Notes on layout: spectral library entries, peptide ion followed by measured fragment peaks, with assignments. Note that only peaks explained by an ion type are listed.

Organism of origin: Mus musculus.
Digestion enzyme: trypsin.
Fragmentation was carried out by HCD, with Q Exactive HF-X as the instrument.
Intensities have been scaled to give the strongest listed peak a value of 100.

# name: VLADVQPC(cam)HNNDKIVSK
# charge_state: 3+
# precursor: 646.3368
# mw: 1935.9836
> 101.072 12 "Imm-Q"
> 110.072 15 "Imm-H"
> 129.102 42 "y1-18"
> 130.087 5 "y1-17"
> 133.043 6 "Imm-C(cam)"
> 147.113 17 "y1"
> 185.165 100 "a2"
> 213.160 55 "b2"
> 228.135 10 "internal VQ"
> 234.145 15 "y2"
> 284.197 6 "b3"
> 286.140 9 "internal ADV"
> 333.213 11 "y3"
> 399.225 7 "b4"
> 414.199 7 "internal ADVQ"
> 574.395 6 "y5"
> 656.329 47 "y11^2+"
> 711.357 13 "y12-18^2+"
> 711.850 17 "y12-17^2+"
> 712.353 19 "y12-17^2+ iso1"
> 746.352 8 "b13^2+"
> 769.895 14 "y13^2+"
> 818.898 5 "y14-17^2+"
> 827.404 21 "y14^2+"
> 853.915 4 "y15-18^2+"
> 854.421 6 "y15-18^2+ iso1"
> 862.925 82 "y15^2+"
> 1311.650 16 "y11"
Match confidence: 99%

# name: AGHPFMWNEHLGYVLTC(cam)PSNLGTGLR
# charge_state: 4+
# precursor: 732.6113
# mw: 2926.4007
> 110.072 39 "Imm-H"
> 120.081 8 "Imm-F"
> 133.043 55 "Imm-C(cam)"
> 136.076 17 "Imm-Y"
> 157.097 17 "internal PS-28"
> 159.092 18 "Imm-W"
> 167.082 8 "internal PS-18"
> 175.120 19 "y1"
> 185.092 19 "internal PS"
> 266.125 53 "b3"
> 299.136 10 "internal PSN"
> 457.757 40 "y9^2+"
> 503.295 67 "y5"
> 537.772 13 "y10^2+"
> 604.256 9 "b10^2+"
> 616.380 23 "y6"
> 689.309 18 "b12^2+"
> 730.423 27 "y7"
> 770.845 54 "b13^2+"
> 817.455 18 "y8"
> 820.380 69 "b14^2+"
> 876.928 47 "b15^2+"
> 896.495 9 "y9-18"
> 897.483 17 "y9-17"
> 914.507 100 "y9"
> 918.441 36 "b25^3+"
> 927.450 11 "b16^2+"
> 998.460 8 "b17-18^2+"
> 1074.539 10 "y10"
Match confidence: 99%

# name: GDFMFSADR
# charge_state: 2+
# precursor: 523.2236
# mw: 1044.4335
> 104.053 6 "Imm-M"
> 120.081 100 "Imm-F"
> 175.120 23 "y1"
> 320.125 24 "b3"
> 361.183 6 "y3"
> 448.215 30 "y4"
> 595.284 72 "y5"
> 726.324 30 "y6"
> 873.398 5 "y7"
Match confidence: 99%